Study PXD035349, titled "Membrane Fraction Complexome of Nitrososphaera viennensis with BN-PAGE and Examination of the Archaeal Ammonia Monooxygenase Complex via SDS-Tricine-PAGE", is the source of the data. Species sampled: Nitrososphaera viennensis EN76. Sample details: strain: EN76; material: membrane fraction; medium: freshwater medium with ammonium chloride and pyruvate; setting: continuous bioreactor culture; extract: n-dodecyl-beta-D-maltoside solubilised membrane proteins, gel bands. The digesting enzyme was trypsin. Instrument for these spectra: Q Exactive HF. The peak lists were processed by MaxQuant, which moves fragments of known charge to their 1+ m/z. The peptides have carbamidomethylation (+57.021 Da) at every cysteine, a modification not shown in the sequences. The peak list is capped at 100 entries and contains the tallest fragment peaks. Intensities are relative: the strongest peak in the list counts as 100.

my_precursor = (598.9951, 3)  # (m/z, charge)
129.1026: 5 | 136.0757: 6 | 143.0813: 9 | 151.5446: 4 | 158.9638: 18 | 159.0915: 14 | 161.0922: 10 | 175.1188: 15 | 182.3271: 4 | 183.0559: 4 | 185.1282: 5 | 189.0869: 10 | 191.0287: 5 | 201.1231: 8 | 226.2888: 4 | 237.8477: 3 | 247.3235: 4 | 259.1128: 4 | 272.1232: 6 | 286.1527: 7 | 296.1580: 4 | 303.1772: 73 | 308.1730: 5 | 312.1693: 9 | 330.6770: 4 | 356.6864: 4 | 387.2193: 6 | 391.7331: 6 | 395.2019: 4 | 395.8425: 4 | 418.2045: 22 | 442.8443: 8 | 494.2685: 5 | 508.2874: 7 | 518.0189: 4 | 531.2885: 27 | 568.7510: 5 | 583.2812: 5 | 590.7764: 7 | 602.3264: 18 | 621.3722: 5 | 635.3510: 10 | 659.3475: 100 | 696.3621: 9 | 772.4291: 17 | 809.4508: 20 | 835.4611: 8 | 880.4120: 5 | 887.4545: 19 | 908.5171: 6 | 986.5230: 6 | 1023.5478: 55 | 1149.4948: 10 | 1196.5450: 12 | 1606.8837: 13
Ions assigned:
175.1188 y1 +R
303.1772 y2 +Q
418.2045 y3 +D
531.2885 y4 +I
602.3264 y5 +A
659.3475 y6 +G
772.4291 y7 +L
887.4545 y8 +D
986.5230 y9 +V
1606.8837 y15
189.0869 b2 +ST
583.2812 b6
696.3621 b7 +L
809.4508 b8 +L
908.5171 b9 +V
1023.5478 b10 +D
286.1527 y2-NH3
272.1232 b3-H2O
161.0922 a2
185.1282 internal AI
201.1231 internal TV
308.1730 internal GHL
395.2019 internal TVGH
Top hit: STTVGHLLVDLGAIDQR - 0.99
PTMs: none
Formula: C77H131N23O26
Theoretical neutral mass: 1793.9636 Da
Precursor mass error: -0.1 ppm
Intensity explained: 69%
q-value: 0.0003
Protein match: Elongation factor 1-alpha (ef1a, A0A060HQ54)
Protein positions: 22-38
Organism: Nitrososphaera viennensis
Precursor neutral mass: 1793.963 Da
Order not shown by the fragments: S1-T2, T3-H6